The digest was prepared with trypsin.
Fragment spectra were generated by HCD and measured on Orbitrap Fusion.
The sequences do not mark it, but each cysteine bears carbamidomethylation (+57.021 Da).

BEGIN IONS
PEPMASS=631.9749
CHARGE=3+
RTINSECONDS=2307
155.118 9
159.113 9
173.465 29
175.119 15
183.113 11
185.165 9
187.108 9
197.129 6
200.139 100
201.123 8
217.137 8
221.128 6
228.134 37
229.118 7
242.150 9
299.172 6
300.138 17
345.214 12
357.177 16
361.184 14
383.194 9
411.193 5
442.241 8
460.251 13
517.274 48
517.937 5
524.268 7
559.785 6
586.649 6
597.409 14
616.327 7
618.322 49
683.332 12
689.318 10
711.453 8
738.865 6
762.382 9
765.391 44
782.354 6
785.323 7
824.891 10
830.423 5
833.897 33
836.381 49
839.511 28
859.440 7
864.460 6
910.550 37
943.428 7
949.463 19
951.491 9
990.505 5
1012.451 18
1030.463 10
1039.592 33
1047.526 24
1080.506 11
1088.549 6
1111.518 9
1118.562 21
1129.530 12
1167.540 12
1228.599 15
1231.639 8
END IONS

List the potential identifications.
#1 NIATEHGGYSVFTGVGER: 99%

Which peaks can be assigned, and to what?
int. SV-CO: 159.113
y1: 175.119
int. SV: 187.108
a2: 200.139
b2: 228.134
b3: 299.172
y3: 361.184
y7^2: 383.194
y4-H2O: 442.241
y4: 460.251
y5: 517.274
y6: 618.322
y13^2: 683.332
y7: 765.391
y16-H2O^2: 824.891
y16^2: 833.897
y8: 864.460
b9: 943.428
y9: 951.491
b10-H2O: 1012.451
b10: 1030.463
b11-H2O: 1111.518
b11: 1129.530
y12: 1228.599